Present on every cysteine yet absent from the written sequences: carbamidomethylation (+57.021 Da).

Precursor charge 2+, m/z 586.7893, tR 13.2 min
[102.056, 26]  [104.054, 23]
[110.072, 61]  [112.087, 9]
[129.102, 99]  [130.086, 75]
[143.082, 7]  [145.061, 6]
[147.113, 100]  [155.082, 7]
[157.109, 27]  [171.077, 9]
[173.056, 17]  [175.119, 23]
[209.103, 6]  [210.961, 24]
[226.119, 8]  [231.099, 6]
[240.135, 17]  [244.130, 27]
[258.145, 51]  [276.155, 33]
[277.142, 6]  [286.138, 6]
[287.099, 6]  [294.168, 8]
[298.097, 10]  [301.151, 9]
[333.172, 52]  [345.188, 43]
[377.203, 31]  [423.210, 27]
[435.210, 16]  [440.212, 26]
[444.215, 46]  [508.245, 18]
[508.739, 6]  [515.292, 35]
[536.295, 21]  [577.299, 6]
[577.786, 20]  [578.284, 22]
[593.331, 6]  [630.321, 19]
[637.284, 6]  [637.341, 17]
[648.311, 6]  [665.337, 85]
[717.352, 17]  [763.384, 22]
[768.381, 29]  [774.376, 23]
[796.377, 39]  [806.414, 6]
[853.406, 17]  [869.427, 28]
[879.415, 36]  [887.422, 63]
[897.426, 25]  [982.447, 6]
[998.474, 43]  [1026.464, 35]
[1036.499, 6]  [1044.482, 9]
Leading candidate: RHEIEMTEK
Conf.: 99%
Modifications: none
Elemental formula: C48H81N15O17S
Calculated mass: 1171.5656 Da
Error: -1.3 ppm
From protein: Laminin subunit alpha-2 (LAMA2, P24043)
Residues: 1301-1309
Protein's organism: Homo sapiens
Neutral mass: 1171.564 Da
Peptide ends: one end was not made by the enzyme
Peaks accounted for: {"147.113": "y1", "129.102": "y1-H2O", "665.337": "b5", "130.086": "y1-NH3", "110.072": "immonium H", "333.172": "b5^2+", "258.145": "y2-H2O", "998.474": "a8", "796.377": "b6", "879.415": "y7", "1026.464": "b8", "276.155": "y2", "377.203": "y3", "768.381": "a6", "869.427": "a7", "423.210": "b3", "102.056": "immonium E", "440.212": "y7^2+", "897.426": "b7", "104.054": "immonium M", "578.284": "precursor-H2O^2+ isotope", "536.295": "b4", "577.786": "precursor-H2O^2+", "508.245": "y4", "637.341": "a5", "112.087": "immonium R-NH3", "294.168": "b2", "637.284": "y5", "231.099": "internal-TE", "648.311": "b5-NH3", "277.142": "b2-NH3", "508.739": "y8^2+"}

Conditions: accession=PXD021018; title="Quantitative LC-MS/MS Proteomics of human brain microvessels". The sample analysed here came from Homo sapiens. Cleaved with trypsin. Instrument: Q Exactive HF; fragmentation: HCD.